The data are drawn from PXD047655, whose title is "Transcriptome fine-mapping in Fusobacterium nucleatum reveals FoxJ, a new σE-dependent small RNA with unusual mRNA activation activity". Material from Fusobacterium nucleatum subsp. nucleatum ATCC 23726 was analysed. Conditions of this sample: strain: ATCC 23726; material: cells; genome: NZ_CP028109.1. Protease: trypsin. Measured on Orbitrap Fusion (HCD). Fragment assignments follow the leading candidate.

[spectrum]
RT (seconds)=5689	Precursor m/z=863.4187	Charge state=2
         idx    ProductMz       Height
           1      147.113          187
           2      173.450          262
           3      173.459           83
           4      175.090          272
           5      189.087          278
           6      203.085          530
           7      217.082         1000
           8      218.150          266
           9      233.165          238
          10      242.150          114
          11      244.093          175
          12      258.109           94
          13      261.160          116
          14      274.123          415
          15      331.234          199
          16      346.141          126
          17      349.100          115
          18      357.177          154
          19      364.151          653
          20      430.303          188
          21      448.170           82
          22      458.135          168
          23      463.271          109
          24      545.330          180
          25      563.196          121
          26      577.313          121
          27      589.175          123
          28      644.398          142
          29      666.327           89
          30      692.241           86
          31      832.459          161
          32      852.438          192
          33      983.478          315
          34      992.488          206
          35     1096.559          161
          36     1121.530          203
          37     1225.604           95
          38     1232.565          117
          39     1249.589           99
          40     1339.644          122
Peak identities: {"147.113": "y(1)", "218.150": "y(2)", "331.234": "y(3)", "430.303": "y(4)", "545.330": "y(5)", "644.398": "y(6)", "832.459": "y(8)", "992.488": "y(9)", "1121.530": "y(10)", "1249.589": "y(11)", "217.082": "b(2)", "364.151": "b(3)", "1232.565": "y(11)-NH3", "346.141": "b(3)-H2O", "189.087": "a(2)", "233.165": "FL-CO internal", "242.150": "LQ internal", "258.109": "QE internal", "261.160": "FL internal", "349.100": "C(+57.02)GM internal", "448.170": "C(+57.02)GMV internal"}
Sequence: SEFLQEC(+57.02)GMVDVIAK
Confidence: 90%
Close rivals: none close
Elemental formula: C74H120N18O25S2
Intensity explained: 57%
Bonds covered: 12 of 14
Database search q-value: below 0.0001
Protein: Acetyl-coenzyme A carboxylase carboxyl transferase subunit beta (accD, Q8RGA0)
Protein positions: 274-288
Precursor neutral mass: 1724.823 Da
Another precursor seems to contribute: AMALNEIMFQNMGKK, charge 2, m/z 863.43; its peaks: b(2) 203.085, b(3) 274.123, y(4) 463.271, y(5) 577.313, y(7) 852.438, y(8) 983.478, y(9) 1096.559, y(10) 1225.604, y(11) 1339.644